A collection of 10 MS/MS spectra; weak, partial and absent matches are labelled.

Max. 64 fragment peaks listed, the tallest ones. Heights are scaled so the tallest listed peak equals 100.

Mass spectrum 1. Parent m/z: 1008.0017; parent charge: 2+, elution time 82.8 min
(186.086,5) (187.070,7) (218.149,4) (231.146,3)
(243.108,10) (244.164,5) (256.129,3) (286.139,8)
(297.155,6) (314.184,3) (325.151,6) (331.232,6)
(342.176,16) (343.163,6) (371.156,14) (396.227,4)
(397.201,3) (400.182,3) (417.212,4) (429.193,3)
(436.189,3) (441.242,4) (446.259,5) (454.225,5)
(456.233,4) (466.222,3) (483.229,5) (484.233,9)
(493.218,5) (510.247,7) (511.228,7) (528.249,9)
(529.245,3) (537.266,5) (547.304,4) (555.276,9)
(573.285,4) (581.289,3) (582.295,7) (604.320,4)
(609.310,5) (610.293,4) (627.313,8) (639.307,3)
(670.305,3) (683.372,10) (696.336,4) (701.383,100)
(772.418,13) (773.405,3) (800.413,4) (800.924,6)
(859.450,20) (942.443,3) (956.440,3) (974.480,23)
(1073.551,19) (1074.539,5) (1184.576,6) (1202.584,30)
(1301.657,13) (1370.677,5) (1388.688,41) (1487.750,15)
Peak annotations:
701.383	y7
1388.688	y14
1202.584	y12
974.480	y10
859.450	y9
1073.551	y11
342.176	VGGQ internal
1487.750	y15
371.156	DSAP internal
772.418	y8
1301.657	y13
683.372	y7-H2O
243.108	GGQ internal
555.276	PGTDLA internal
528.249	b6
286.139	b3
627.313	b7
187.070	b2
1184.576	y12-H2O
325.151	b4-H2O
343.163	b4
331.232	y3
446.259	y4
609.310	b7-H2O
1370.677	y14-H2O
186.086	GQ internal
604.320	y6
696.336	b8-H2O
610.293	b7-NH3
547.304	y5
218.149	y2
256.129	SAP internal
400.182	b5
942.443	b10
Candidate: GQ(+0.98)VGGQVSVEVDSAPGTDLAK
How sure: firm
Formula: C84H139N23O34; Protein: Keratin, type I cytoskeletal 19 (KRT19, P08727)

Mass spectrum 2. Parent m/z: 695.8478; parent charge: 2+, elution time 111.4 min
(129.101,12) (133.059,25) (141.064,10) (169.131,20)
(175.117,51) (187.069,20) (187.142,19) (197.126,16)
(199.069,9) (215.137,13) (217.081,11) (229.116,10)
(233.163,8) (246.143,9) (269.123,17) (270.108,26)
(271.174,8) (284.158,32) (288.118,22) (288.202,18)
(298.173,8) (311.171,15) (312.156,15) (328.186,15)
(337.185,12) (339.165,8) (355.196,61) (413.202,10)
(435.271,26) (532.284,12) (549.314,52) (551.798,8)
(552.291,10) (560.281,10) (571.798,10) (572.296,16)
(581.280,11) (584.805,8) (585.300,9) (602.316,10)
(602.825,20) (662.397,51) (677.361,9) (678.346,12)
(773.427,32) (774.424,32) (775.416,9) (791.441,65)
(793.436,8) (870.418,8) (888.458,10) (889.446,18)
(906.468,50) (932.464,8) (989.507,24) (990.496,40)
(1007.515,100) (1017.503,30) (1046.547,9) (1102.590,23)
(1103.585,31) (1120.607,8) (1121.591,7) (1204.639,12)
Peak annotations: no assignments
Candidate: no confident match

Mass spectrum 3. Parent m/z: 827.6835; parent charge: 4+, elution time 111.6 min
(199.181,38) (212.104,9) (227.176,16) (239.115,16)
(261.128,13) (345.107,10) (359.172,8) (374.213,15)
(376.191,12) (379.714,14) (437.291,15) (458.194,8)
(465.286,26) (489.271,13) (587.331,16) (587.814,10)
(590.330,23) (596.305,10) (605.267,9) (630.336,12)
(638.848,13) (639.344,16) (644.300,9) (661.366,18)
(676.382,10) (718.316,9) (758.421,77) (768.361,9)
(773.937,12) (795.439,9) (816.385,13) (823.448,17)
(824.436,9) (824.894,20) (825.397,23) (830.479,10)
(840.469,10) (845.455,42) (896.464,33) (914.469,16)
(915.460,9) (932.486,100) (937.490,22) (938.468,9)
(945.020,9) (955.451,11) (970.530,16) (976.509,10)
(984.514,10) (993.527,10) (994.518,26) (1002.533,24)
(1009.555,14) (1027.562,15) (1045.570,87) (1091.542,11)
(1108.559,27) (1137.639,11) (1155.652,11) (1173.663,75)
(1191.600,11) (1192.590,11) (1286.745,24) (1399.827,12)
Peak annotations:
932.486	y9
1045.570	y10
758.421	y7
1173.663	y11
845.455	y8
199.181	a2
1108.559	b10
994.518	b9
465.286	b4
1002.533	y18++
1286.745	y12
825.397	b15++ 13C
590.330	y5
937.490	b8
824.894	b15++
661.366	y6
823.448	b7
587.331	y11++
914.469	y9-H2O
227.176	b2
970.530	y18-CH4SO++
239.115	TH internal
1027.562	y10-H2O
374.213	IM(+15.99)L internal
437.291	a4
379.714	y7++
816.385	b15-NH3++
261.128	IM(+15.99) internal
773.937	y14++
376.191	y3
1399.827	y13
1091.542	b10-NH3
1155.652	y11-H2O
1191.600	b11
676.382	b6
345.107	DND internal
596.305	b11++
830.479	y15++
976.509	b9-H2O
993.527	y18-H2O++
945.020	y17++
212.104	PN internal
915.460	y9-NH3
458.194	LDND internal
359.172	y3-NH3
Candidate: IITHPNFNGNT(-18.01)LDNDIM(+15.99)LIKLSSPATLNSR
How sure: fair
Other contenders: IITHPNFNGNTLD(-18.01)NDIM(+15.99)LIKLSSPATLNSR [speculative]
Same sequence; the site is what is uncertain.
Protein: Trypsin (P00761)

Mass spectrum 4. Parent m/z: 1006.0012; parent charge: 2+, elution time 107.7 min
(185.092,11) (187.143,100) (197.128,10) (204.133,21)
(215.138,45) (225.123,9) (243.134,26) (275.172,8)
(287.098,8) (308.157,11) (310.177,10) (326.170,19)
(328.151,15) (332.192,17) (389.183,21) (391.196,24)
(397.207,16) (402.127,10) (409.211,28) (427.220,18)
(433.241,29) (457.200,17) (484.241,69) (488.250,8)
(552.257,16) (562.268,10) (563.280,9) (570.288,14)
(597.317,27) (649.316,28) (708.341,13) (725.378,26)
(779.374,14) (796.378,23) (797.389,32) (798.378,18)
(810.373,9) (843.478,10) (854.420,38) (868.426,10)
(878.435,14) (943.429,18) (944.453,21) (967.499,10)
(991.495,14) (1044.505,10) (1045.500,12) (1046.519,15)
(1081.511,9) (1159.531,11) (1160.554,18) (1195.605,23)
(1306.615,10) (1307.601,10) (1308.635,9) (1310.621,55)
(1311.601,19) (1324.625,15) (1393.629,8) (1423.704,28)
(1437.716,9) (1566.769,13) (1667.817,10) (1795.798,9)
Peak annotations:
484.241	y4
1310.621	y11
215.138	a2
854.420	y7
1423.704	y12
597.317	y5
243.134	b2
725.378	y6
1195.605	y10
326.170	b3-H2O
427.220	b4-H2O
798.378	b7-H2O
397.207	y3
570.288	b5-H2O
1566.769	y13
1045.500	b9 13C
1667.817	y14
967.499	y8
1044.505	b9
310.177	y2
225.123	b2-H2O
Candidate: ELTTE(+14.02)IDNNIEQISSYK
How sure: fair
Other contenders: ELTTEID(+14.02)NNIEQISSYK [speculative]
Same sequence; the site is what is uncertain.
Protein: Keratin, type I cytoskeletal 10 (KRT10, P13645)

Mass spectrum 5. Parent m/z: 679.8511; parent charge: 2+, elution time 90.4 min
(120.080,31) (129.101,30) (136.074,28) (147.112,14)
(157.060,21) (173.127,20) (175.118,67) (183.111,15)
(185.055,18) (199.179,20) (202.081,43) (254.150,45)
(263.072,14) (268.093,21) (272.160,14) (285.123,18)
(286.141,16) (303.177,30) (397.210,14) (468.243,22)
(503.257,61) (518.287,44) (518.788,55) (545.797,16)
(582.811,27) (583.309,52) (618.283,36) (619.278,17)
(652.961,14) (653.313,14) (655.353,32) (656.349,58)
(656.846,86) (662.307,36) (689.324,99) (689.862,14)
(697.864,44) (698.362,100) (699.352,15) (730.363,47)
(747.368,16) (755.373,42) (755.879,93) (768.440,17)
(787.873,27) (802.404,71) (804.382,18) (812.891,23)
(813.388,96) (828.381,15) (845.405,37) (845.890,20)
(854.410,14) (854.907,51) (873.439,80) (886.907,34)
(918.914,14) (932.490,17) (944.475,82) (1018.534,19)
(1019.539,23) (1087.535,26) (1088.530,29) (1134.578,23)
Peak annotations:
689.324	y6
944.475	y9
873.439	y8
802.404	y7
175.118	y1
503.257	y4
254.150	b3-H2O
618.283	y5
303.177	y2
1088.530	y10 13C
1087.535	y10
468.243	b5-H2O
286.141	E(+14.02)AA internal
397.210	b4-H2O
272.160	b3
Candidate: ASLE(+14.02)AAIADAEQR
How sure: good
Formula: C56H95N17O22; Protein: Keratin, type II cytoskeletal 8 (KRT8, P05787)

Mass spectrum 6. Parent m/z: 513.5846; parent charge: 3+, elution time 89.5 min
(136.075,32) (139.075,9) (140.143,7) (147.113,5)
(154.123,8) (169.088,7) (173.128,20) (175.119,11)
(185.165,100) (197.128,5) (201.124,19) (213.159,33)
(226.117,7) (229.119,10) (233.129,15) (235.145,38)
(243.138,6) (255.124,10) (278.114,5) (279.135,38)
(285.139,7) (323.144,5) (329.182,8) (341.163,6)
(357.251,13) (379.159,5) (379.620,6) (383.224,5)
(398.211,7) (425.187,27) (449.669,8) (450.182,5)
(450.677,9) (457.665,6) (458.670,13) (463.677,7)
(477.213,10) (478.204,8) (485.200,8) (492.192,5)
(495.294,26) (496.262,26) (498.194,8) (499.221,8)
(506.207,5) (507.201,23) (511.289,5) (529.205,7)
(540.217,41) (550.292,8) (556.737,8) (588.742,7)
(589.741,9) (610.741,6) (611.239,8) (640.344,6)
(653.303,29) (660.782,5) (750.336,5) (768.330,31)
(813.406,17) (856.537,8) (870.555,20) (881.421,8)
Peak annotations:
540.217	y4
768.330	y6
653.303	y5
425.187	y3
173.128	a2
201.124	b2
175.119	y1
329.182	b3
881.421	y7
398.211	b4-H2O
640.344	b6-H2O
511.289	b5-H2O
Candidate: TVQSLEIDLDSM(+31.99)R
How sure: good
Formula: C62H107N17O26S; Protein: Keratin, type I cytoskeletal 18 (KRT18, P05783)

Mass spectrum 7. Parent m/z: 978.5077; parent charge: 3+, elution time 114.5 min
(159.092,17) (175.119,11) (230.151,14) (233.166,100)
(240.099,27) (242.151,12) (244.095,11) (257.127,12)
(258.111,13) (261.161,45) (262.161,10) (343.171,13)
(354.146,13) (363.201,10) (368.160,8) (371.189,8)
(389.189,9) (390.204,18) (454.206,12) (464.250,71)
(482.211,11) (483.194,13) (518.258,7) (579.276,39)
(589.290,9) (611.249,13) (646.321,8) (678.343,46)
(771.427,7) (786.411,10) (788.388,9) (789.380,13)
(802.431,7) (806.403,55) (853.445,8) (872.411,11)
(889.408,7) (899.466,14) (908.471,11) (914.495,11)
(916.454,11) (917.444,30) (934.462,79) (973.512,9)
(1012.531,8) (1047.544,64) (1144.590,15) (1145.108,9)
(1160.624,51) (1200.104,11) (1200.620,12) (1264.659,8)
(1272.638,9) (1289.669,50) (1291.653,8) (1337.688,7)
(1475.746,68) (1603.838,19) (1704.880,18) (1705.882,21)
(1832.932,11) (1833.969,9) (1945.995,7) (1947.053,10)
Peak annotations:
233.166	a2
934.462	y8
464.250	y4
1475.746	y12
1047.544	y9
806.403	y7
1160.624	y10
1289.669	y11
678.343	y6
261.161	b2
579.276	y5
917.444	y8-NH3
240.099	EQ-H2O internal
1705.882	y14 13C
1603.838	y13
390.204	b3
1704.880	y14
159.092	imm. W
1144.590	y19++
230.151	TK internal
789.380	y7-NH3
258.111	EQ internal
242.151	LQ internal
257.127	QQ internal
175.119	y1
1200.104	y20-NH3++
916.454	y8-H2O
1832.932	y15
908.471	y15-NH3++
244.095	QN(+0.98) internal
363.201	y3
1272.638	y21++
973.512	y16++
788.388	y7-H2O
646.321	b5
518.258	b4
889.408	b7
802.431	y13++
1945.995	y16
Candidate: FLEQQN(+0.98)QVLQTKWELLQQVDTSTR
How sure: tentative
Other contenders: FLEQQNQ(+0.98)VLQTKWELLQQVDTSTR [tentative]
Same sequence; the site is what is uncertain.
Protein: Keratin, type II cytoskeletal 1 (KRT1, P04264)

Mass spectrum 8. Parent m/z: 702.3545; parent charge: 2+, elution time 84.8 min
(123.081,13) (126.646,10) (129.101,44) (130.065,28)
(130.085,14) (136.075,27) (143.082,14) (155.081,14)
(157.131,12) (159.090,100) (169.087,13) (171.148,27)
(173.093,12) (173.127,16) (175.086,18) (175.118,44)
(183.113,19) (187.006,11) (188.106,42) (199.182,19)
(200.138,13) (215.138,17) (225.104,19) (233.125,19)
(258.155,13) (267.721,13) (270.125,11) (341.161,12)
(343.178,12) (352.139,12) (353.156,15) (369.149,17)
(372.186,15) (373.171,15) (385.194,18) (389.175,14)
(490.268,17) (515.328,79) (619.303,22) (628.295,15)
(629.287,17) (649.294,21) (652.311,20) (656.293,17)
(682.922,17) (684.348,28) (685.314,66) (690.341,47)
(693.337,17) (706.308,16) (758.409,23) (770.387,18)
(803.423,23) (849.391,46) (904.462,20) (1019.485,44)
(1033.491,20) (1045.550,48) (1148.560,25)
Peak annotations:
690.341	y6
175.118	y1
1019.485	y9
1148.560	y10
803.423	y7
619.303	y5
904.462	y8
693.337	parent-H2O++
490.268	y4
372.186	y3-NH3
143.082	b2
Candidate: AALEDTLAETE(+14.02)AR
How sure: fair
Other contenders: AALEDTLAE(+14.02)TEAR [speculative]
Same sequence; the site is what is uncertain.
Protein: Keratin, type I cytoskeletal 19 (KRT19, P08727)

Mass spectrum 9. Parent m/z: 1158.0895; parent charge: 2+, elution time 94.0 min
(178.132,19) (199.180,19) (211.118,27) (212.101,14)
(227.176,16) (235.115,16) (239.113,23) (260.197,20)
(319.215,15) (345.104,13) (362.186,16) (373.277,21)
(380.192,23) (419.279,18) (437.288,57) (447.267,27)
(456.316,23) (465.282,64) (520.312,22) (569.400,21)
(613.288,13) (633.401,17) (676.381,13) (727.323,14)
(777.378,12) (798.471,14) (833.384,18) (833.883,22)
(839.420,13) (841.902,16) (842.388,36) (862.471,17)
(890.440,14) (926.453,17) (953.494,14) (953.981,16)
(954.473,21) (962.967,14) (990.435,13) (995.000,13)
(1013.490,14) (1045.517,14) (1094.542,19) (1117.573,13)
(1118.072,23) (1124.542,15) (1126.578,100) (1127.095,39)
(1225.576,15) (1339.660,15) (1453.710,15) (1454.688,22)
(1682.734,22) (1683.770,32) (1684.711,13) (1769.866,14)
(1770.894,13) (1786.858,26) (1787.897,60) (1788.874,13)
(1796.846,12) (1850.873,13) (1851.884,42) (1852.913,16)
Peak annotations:
465.282	b4
437.288	a4
447.267	b4-H2O
456.316	y4-CH4SO
833.883	b15-NH3++ 13C
520.312	y4
373.277	y3
569.400	y5-CH4SO
260.197	y2
199.180	a2
833.384	b15-NH3++
862.471	y7
633.401	y5
227.176	b2
841.902	b15++
1124.542	b10
1225.576	b11
1453.710	b13
953.494	b8
798.471	y7-CH4SO
1850.873	y16
345.104	DND internal
Candidate: IITHP(+15.99)NFNGNTLDNDIM(+15.99)LIK
How sure: tentative

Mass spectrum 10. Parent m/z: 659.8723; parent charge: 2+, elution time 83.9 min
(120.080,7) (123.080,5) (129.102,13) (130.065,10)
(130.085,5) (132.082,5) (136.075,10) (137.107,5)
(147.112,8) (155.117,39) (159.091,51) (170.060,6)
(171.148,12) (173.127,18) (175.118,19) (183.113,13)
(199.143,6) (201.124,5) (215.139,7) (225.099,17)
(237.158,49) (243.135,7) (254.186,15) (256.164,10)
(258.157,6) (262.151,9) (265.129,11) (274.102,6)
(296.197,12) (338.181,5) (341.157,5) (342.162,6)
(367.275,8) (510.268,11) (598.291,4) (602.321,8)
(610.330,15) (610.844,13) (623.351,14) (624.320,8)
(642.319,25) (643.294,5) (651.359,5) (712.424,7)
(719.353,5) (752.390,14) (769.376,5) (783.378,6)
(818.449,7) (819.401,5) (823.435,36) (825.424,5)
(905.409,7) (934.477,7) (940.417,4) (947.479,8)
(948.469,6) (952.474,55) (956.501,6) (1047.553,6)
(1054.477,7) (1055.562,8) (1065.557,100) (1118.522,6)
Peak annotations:
1065.557	y9
952.474	y8
237.158	b2-NH3
823.435	y7
175.118	y1
254.186	b2
752.390	y6
623.351	y5
510.268	y4
136.075	imm. Y
367.275	b3
934.477	y8-H2O
215.139	LE-CO internal
243.135	LE internal
1047.553	y9-H2O
651.359	parent-NH3++
338.181	y2
Candidate: (+26.02)-VKLEAEIATYR
How sure: fair

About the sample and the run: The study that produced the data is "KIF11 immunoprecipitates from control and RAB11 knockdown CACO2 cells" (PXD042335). The sample material stems from Homo sapiens. Conditions of this sample: strain: Caco2; material: cell lysate immunoprecipitate. Proteins were cut into peptides with trypsin. Acquired on Q Exactive HF with HCD.